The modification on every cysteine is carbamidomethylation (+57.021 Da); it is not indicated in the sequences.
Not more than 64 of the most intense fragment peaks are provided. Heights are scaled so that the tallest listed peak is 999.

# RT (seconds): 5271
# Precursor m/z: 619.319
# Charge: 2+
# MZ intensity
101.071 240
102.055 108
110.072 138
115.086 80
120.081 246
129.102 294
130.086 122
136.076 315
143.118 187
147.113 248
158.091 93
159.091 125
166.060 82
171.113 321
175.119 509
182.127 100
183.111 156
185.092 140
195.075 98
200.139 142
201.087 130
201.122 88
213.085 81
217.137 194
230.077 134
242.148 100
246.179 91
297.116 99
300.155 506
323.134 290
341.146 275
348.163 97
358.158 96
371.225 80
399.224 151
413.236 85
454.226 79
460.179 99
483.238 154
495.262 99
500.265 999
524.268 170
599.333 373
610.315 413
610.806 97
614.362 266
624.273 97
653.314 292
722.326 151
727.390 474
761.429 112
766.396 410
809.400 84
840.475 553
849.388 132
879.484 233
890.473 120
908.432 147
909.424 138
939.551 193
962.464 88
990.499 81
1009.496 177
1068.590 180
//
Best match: ETQLLEDYVK
Confidence: 0.99
Close rivals: none
Monoisotopic mass: 1236.6238 Da
Matched intensity: 30%
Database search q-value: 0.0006
Protein match: Endoplasmic reticulum mannosyl-oligosaccharide 1,2-alpha-mannosidase (Man1b1, A2AJ15)
Residues: 439-448
Protein's organism: Mus musculus
Precursor neutral mass: 1236.623 Da
Order taken from the database: E1-Q3, D7-Y8
Fragment ions: {"101.071": "immonium Q", "102.055": "a1", "129.102": "y1-H2O", "130.086": "y1-NH3", "136.076": "immonium Y", "147.113": "y1", "213.085": "b2-H2O", "246.179": "y2", "341.146": "b3-H2O", "358.158": "int. LED", "454.226": "b4-H2O", "495.262": "y8-H2O++", "524.268": "y4", "610.315": "p-H2O++", "610.806": "p-NH3++", "653.314": "y5", "766.396": "y6", "879.484": "y7", "990.499": "y8-NH3"}
Another precursor seems to contribute: VAEVLQVPPMR [z=2] - b2 171.113, y1 175.119, b3 300.155, b4 399.224, y4 500.265, y5 599.333, y6 727.390, y7 840.475, y9 1068.590

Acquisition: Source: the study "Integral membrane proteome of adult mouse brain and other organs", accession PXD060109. Derived from Mus musculus. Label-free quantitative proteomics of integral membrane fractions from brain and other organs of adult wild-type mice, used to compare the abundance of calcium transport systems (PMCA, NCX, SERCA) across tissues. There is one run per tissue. Conditions of this sample: genotype: wild type; material: kidney; extract: integral membrane fraction (carbonate-extracted); time: adult. The proteins underwent trypsin digestion.